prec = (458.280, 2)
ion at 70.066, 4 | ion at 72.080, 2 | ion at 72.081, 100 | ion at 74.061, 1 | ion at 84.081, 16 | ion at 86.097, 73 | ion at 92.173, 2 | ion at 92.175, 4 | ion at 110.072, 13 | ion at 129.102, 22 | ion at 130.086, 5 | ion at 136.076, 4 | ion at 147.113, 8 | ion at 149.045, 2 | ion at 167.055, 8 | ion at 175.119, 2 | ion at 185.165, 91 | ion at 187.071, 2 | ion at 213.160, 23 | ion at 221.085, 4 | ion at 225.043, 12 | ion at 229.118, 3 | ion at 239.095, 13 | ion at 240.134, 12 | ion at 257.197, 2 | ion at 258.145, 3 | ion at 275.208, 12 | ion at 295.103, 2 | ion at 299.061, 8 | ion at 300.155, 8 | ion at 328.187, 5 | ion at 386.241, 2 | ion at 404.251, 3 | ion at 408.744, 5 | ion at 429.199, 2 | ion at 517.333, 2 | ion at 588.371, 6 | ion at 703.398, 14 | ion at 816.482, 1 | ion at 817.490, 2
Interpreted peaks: {"y1 +K": 147.113, "y2 +K": 275.208, "y3 +E": 404.251, "y4 +I": 517.333, "y5 +A": 588.371, "y6 +D": 703.398, "y7 +L": 816.482, "y7(2+)": 408.744, "b2 +VL": 213.160, "b3 +D": 328.187, "y1-H2O": 129.102, "y1-NH3": 130.086, "y2-H2O": 257.197, "y3-H2O": 386.241, "a2": 185.165, "int(DA)": 187.071, "int(LD)": 229.118, "int(EK-H2O)": 240.134, "int(EK)": 258.145, "int(LDA)": 300.155, "int(DAIE)": 429.199, "immonium V": 72.081, "immonium K-NH3": 84.081, "immonium L/I": 86.097, "y7 M+1": 817.490}
Sequence: VLDAIEKK - 99%
Elemental formula: C41H74N10O13; Theoretical neutral mass: 914.5437 Da; Explained intensity: 84%; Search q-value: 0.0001; Protein's organism: Aliivibrio salmonicida; Precursor neutral mass: 914.545 Da; Order not shown by the fragments: none

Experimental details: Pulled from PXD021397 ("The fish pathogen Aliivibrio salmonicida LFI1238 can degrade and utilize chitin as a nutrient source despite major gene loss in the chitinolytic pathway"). In terms of species, the sample is from Aliivibrio salmonicida LFI1238. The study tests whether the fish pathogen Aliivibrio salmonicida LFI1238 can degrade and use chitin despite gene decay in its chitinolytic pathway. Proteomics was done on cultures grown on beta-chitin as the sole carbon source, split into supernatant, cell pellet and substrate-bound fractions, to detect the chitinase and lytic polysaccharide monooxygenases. Experimental condition: strain: LFI1238; medium: minimal medium with 1% beta-chitin as sole carbon source; time: mid-exponential phase. The protein sample was treated with trypsin for digestion. Precursors were fragmented using HCD; instrument: Q Exactive.